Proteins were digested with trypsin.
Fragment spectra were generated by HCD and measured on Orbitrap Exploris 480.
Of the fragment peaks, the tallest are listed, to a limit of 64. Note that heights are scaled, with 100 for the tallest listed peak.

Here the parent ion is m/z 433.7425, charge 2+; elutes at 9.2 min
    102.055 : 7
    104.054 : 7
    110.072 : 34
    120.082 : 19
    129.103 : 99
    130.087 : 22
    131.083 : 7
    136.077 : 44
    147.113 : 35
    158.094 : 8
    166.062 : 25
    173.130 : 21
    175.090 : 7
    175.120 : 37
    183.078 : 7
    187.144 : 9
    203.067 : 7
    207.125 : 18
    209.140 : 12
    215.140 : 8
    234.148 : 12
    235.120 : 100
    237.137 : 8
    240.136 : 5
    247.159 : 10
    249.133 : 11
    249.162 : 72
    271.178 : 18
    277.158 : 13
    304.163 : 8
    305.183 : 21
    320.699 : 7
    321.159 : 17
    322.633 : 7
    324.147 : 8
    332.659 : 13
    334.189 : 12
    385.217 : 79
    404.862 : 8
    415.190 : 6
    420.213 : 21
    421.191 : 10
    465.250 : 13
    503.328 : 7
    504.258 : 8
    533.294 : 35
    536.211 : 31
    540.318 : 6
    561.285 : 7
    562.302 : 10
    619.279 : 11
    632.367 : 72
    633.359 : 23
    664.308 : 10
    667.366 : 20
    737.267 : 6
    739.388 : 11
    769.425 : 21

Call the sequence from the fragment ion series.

Precursor at m/z 433.7425 and 2+, hence neutral mass 865.470 Da.

For the y series, read from the C-terminus and start from water plus a proton (19.018):
y1 147.113: +128.095 = K
y2 234.148: +87.035 = S
y3 305.183: +71.035 = A
y4 420.213: +115.030 = D
y5 533.294: +113.081 = L/I
y6 632.367: +99.073 = V
y7 769.425: +137.058 = H
Whole peptide (MH+) minus the last y ion: 97.05 = P

From the N-terminus, the b series, with one proton (1.007) as its origin:
b2 235.120: +234.113 = a gap, perhaps A + Y, or F + S, or H + P
b3 334.189: +99.069 = V
b5 562.302: +228.113 = a gap, perhaps D + L/I, or E + V, or M + P
Taking water and the last b ion from MH+ leaves 286.17 = a gap that this step does not resolve

Peptide match PHVIDASK; calc. mass 865.466 Da. These steps cannot tell L from I.

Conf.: secure, 99%
Assignments: 110.072 H immonium, 129.103 y1-H2O, 130.087 y1-NH3, 147.113 y1, 207.125 a2, 209.140 internal HV-CO, 234.148 y2, 235.120 b2, 237.137 internal HV, 305.183 y3, 334.189 b3, 385.217 y7++, 420.213 y4, 465.250 internal HVID, 533.294 y5, 562.302 b5, 632.367 y6, 769.425 y7